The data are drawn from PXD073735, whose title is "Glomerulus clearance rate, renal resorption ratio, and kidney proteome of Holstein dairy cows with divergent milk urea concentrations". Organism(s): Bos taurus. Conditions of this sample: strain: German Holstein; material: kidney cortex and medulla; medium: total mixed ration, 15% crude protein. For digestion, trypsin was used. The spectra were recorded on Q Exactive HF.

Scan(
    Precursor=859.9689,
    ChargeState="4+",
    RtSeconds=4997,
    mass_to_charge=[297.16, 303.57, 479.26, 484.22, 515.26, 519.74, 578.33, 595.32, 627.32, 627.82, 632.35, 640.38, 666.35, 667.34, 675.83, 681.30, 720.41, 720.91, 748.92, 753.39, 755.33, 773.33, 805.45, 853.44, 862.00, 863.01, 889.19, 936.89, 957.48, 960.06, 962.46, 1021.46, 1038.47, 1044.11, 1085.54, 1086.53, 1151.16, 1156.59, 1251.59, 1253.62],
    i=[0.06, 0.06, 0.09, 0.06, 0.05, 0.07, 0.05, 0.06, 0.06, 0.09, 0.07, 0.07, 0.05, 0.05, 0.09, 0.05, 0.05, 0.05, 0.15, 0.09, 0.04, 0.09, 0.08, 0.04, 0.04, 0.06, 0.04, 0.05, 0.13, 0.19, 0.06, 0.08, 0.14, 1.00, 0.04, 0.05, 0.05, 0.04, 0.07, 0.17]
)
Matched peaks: {"479.26": "internal-PPAVN", "484.22": "b9 2+", "519.74": "b10 2+", "578.33": "internal-PPAVNV", "640.38": "y18 3+", "675.83": "b13 2+", "720.41": "y13 2+", "720.91": "y13 2+ M+1", "748.92": "y14 2+", "755.33": "b7-H2O", "773.33": "b7", "805.45": "y15 2+", "862.00": "y16 2+", "960.06": "y18 2+", "1021.46": "b10-NH3", "1038.47": "b10", "1044.11": "y20 2+", "1251.59": "b12"}
Top hit: DSDKPETPPAVNVPAPVLLGPISGPSLNRPFVR (prob. 90%)
Modifications: none | Theoretical neutral mass: 3435.8514 Da | Mass error: -1.4 ppm | Share of listed intensity explained: 63% | Bonds covered: 10 of 32 | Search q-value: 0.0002 | Neutral mass: 3435.846 Da